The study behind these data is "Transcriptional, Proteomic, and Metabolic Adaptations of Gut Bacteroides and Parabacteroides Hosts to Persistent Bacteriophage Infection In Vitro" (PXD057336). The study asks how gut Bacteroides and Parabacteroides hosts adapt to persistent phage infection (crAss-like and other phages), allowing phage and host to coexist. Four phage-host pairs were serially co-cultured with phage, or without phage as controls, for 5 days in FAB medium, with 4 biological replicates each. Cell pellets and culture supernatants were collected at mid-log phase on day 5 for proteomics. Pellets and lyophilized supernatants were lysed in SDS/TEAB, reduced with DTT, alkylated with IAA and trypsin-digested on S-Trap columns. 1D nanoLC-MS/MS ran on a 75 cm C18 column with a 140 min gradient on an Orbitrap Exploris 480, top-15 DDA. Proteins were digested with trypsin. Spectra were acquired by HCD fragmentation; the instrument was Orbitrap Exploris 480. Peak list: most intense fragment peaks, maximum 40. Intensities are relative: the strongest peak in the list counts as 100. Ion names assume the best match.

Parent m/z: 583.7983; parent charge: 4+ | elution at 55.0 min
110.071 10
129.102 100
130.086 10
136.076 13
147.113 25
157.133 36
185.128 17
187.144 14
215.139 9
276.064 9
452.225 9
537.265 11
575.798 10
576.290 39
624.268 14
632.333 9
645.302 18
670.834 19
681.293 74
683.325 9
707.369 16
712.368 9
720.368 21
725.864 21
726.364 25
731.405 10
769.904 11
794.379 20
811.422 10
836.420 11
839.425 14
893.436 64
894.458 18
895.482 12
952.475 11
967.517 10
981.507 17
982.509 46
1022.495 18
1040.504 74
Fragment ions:
y3 +NYR 452.225
y5 +GD 624.268
y6 +G 681.293
y7 +I 794.379
b2 +DC(cam) 276.064
b6 645.302
b13^2 670.834
b14^2 +V 720.368
b15^2 +V 769.904
immonium Y 136.076
Top hit: DC(cam)LKGAPEAGNKVVVIGGDNYR (confidence 90%)
Modified residues: carbamidomethylation on C2 | Theoretical neutral mass: 2331.1641 Da | Mass error: -0.0 ppm | Share of listed intensity explained: 23% | Bond coverage: 8 of 21 | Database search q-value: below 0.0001 | Precursor neutral mass: 2331.164 Da | Residues whose order the peaks leave open: D1-C2, L3-A6, P7-V13, G18-D19, N20-R22